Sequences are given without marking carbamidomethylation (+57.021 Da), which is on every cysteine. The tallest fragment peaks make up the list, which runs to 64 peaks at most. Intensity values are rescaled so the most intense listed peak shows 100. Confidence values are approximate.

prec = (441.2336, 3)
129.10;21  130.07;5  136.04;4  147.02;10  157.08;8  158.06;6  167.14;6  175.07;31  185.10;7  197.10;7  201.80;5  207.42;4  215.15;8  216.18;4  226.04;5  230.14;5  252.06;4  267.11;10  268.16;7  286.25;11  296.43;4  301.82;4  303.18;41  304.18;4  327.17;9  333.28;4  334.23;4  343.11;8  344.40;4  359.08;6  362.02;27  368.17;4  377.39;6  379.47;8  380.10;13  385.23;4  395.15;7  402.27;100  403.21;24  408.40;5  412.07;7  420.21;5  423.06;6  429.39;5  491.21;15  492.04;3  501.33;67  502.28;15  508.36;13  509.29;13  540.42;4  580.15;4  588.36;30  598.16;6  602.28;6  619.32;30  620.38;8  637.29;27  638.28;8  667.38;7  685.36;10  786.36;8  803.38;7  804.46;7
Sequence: S[Phospho]DGPSIAIVVRK (fairly confident)
Mods: phosphorylation on S1
Chemical formula: C54H97N16O20P
Mass error: -1.0 ppm
Share of listed intensity explained: 53%
Stretches of unproven order: S1-S5, A7-I8
Labelled peaks:
- 129.10: y1-H2O
- 147.02: y1
- 185.10: b2-H3PO4
- 267.11: y7+++
- 286.25: y2-NH3
- 303.18: y2
- 362.02: b8-H3PO4++
- 402.27: y3
- 403.21: y3 13C
- 501.33: y4
- 502.28: y4 13C
- 588.36: b11++
- 637.29: b6
- 638.28: b6 13C
- 685.36: y6

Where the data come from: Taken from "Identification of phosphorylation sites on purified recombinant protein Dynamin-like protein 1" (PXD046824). The sample originates from Homo sapiens. Acquisition was done on Orbitrap Fusion. The fragment scans are low resolution (about ±0.5 m/z).